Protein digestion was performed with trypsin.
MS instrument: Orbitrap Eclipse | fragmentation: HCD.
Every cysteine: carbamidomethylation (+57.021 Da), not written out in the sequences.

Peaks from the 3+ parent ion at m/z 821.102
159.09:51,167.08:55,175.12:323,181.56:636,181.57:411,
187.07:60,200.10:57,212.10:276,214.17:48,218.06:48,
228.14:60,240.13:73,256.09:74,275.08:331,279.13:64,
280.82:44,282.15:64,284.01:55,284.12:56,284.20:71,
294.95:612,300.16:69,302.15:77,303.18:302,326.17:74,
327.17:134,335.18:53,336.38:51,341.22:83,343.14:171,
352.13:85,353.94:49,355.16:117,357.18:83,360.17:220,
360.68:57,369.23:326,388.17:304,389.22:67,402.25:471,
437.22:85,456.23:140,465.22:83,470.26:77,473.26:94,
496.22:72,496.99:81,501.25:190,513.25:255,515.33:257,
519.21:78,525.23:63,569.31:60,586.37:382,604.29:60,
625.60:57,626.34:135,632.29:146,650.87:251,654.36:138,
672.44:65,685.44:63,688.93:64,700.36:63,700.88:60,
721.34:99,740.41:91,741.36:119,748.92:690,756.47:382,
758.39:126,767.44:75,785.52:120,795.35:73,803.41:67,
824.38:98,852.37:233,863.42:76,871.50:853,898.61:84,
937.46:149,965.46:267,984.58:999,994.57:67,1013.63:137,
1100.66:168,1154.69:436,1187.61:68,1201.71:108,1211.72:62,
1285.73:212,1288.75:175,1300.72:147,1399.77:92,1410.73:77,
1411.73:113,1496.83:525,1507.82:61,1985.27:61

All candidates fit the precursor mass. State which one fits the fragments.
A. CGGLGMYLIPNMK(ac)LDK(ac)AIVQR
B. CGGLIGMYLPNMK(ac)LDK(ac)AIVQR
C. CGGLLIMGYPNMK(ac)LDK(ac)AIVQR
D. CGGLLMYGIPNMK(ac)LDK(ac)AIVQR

D: CGGLLMYGIPNMK(ac)LDK(ac)AIVQR. Matched b and y fragment ions: 18 for A, 19 for B, 18 for C and 21 for D.

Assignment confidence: 0.90
Ion assignments: 984.58 y_8 | 871.50 y_7 | 748.92 y_12²⁺ | 1496.83 y_12 | 402.25 y_3 | 1154.69 y_9 | 586.37 y_5 | 756.47 y_6 | 275.08 b_3 | 175.12 y_1 | 388.17 b_4 | 303.18 y_2 | 212.10 internal-PN | 965.46 b_9 | 515.33 y_4 | 513.25 internal-PNMK(ac) | 852.37 b_8 | 360.17 a_4 | 1285.73 y_10 | 501.25 b_5 | 343.14 internal-PNM | 937.46 a_9 | 632.29 b_6 | 456.23 internal-IPNM | 626.34 internal-PNMK(ac)L | 741.36 internal-PNMK(ac)LD | 824.38 a_8 | 473.26 a_5 | 1399.77 y_11 | 740.41 y_12-NH3²⁺ | 352.13 internal-MYG | 341.22 internal-IVQ | 357.18 internal-DK(ac)A | 465.22 internal-LMYG | 470.26 internal-LDK(ac)A | 302.15 internal-MK(ac) | 795.35 b_7 | 284.20 internal-K(ac)L | 228.14 internal-VQ | 604.29 a_6 | 218.06 b_2